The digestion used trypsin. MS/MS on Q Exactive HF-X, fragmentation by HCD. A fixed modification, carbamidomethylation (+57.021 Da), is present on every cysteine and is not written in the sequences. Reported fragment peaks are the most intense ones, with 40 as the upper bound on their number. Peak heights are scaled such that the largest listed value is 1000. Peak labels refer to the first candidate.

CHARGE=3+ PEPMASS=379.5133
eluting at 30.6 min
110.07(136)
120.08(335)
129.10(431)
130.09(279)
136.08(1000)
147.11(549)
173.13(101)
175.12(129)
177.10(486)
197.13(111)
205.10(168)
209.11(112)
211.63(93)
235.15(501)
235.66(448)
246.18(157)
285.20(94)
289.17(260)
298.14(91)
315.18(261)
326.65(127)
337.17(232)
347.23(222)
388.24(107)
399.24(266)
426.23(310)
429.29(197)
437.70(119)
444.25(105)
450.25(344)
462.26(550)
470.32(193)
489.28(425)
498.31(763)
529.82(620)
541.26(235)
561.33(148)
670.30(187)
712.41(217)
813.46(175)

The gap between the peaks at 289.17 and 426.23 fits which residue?
It works out to 137.06, which fits histidine (H) (residue mass 137.06).

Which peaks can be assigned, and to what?
175.12 -> y1 +R | 289.17 -> y3 +GG | 426.23 -> y4 +H | 541.26 -> y5 +N(deam) | 670.30 -> y6 +E | 437.70 -> y8^2 +GF | 326.65 -> y6-H2O^2 | 235.15 -> a2 | 110.07 -> immonium H | 120.08 -> immonium F | 136.08 -> immonium Y

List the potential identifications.
YVGFEN(deam)HGGR
ID confidence: 99%